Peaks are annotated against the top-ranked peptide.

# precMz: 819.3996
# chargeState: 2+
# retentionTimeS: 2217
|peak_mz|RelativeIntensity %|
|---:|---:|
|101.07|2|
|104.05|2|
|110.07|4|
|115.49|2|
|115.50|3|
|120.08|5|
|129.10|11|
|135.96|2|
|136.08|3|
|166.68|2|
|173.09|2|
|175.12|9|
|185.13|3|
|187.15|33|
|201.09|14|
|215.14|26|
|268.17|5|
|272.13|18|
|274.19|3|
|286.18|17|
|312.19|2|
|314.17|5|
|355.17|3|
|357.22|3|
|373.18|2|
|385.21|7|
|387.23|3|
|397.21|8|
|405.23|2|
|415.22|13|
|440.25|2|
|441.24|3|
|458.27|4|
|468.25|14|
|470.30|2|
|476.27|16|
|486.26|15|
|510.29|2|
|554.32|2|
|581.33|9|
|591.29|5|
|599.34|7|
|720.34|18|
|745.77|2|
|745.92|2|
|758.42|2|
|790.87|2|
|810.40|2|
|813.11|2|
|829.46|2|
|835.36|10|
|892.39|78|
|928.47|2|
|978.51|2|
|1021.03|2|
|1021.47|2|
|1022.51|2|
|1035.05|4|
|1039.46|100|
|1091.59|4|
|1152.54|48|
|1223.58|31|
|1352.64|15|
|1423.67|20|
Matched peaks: 1039.46 -> y9, 892.39 -> y8, 1152.54 -> y10, 187.15 -> a2, 1223.58 -> y11, 215.14 -> b2, 1423.67 -> y13, 272.13 -> int(AEA), 720.34 -> y6, 286.18 -> b3, 476.27 -> y4, 486.26 -> b5, 1352.64 -> y12, 201.09 -> int(AE), 468.25 -> b5-H2O, 415.22 -> b4, 835.36 -> y7, 175.12 -> y1, 581.33 -> b6-H2O, 397.21 -> b4-H2O, 385.21 -> int(LAEA), 599.34 -> b6, 591.29 -> y5, 120.08 -> immonium F, 314.17 -> int(LAE), 268.17 -> b3-H2O, 185.13 -> int(LA), 274.19 -> y2, 387.23 -> a4, 173.09 -> int(AE-CO), 405.23 -> y3, 810.40 -> parent-H2O++, 104.05 -> immonium M
Matches:
* TLAEALFGDEDAMVR	confident, 99%
Theoretical neutral mass: 1636.7767 Da | Mass error: +4.9 ppm | Intensity explained: 87% | Bonds covered: 13 of 14 | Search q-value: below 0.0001 | Protein: ATP-dependent Clp protease ATP-binding subunit signature (DEACI_0692, A0A8S0VVS2) | Protein's organism: Acididesulfobacillus acetoxydans

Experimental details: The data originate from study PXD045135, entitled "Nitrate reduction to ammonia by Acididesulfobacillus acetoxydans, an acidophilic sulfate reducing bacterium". Source organism: Acididesulfobacillus acetoxydans. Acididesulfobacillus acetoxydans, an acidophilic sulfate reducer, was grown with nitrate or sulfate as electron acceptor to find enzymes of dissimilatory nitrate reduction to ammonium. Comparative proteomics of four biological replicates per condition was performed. Cells sonicated, proteins reduced, alkylated, captured by protein aggregation capture, trypsin digested, C8 cleanup; nanoLC EASY-nLC1000 C18 50 min gradient, Orbitrap Exploris 480 DDA, MaxQuant LFQ. Recorded for this sample: strain: DSM 29876; material: cells; medium: anoxic basal medium with glycerol and yeast extract; time: mid-exponential phase; treatment: nitrate as electron acceptor (20 mM nitrate). Cleavage enzyme: trypsin. The instrument was Orbitrap Exploris 480, and the fragmentation method was HCD.